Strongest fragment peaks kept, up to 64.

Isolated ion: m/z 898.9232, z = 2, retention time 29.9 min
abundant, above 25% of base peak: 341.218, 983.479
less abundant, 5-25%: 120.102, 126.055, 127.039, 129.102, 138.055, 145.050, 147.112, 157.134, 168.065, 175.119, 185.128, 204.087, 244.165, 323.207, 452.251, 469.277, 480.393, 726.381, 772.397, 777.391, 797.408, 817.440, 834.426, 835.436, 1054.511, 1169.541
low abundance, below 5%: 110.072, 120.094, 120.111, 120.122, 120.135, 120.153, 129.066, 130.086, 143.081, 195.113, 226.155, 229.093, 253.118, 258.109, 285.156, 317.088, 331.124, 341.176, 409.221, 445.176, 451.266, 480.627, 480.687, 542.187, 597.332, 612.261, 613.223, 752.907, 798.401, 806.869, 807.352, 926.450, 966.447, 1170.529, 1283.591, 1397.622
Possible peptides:
- ALTNNNN[Deamidated]AGEAEQQPPK 85%
- ALTNNN[Deamidated]NAGEAEQQPPK 15%
Modifications: deamidation on N7
Theoretical neutral mass: 1795.8337 Da
Explained intensity: 58%
Bonds covered: 14 of 16
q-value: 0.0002
Organism: Drosophila melanogaster
Order not shown by the fragments: A1-L2, T3-N4
Peak labels (best match):
129.066 internal AG
129.102 y1-H2O
130.086 y1-NH3
147.112 y1
157.134 a2
185.128 b2
195.113 internal PP
226.155 y2-H2O
229.093 internal NN
244.165 y2
258.109 internal EQ
323.207 y3-H2O
341.218 y3
451.266 y4-H2O
452.251 y4-NH3
469.277 y4
597.332 y5
726.381 y6
797.408 y7
806.869 y15^2
926.450 y8
966.447 y9-NH3
983.479 y9
1054.511 y10
1169.541 y11
1283.591 y12
1397.622 y13

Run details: Species of origin: Drosophila melanogaster. The peptides result from digestion with trypsin. Acquired on Q Exactive with HCD.